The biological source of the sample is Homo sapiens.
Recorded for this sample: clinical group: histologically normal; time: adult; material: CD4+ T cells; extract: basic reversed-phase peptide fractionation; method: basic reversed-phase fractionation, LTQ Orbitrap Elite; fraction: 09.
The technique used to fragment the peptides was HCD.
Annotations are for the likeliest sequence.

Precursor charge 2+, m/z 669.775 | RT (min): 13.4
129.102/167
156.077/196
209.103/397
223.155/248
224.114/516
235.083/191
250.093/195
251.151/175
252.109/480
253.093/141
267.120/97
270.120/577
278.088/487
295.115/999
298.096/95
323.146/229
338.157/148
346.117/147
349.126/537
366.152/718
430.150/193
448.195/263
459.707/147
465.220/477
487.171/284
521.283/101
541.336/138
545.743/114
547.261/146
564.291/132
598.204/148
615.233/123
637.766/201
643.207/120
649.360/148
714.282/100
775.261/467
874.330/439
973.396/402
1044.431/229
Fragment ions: internal-HA (209.103), y2-H2O (252.109), y2-NH3 (253.093), a2 (267.120), y2 (270.120), b2-NH3 (278.088), b2 (295.115), internal-C(+57.02)H (298.096), a3 (338.157), internal-C(+57.02)QG (346.117), b3-NH3 (349.126), b3 (366.152), y3 (430.150), b4-NH3 (448.195), b4 (465.220), y4 (487.171), b5-NH3 (547.261), b5 (564.291), y5-NH3 (598.204), y5 (615.233), y6 (775.261), y7 (874.330), y8 (973.396), y9 (1044.431)
Best hit: (+43.01)-NHAVVC(+57.02)QGC(+57.02)HN - almost certain
Modifications: carbamylation on the N-terminus, carbamidomethylation on C6 and carbamidomethylation on C9; Molecular formula: C51H79N21O18S2; Explained intensity: 73%; Bonds covered: 8 of 10; Source protein: Testin (TES, Q9UGI8); Organism: Homo sapiens; Precursor neutral mass: 1337.535 Da; Residues whose order the peaks leave open: N1-H2, H10-N11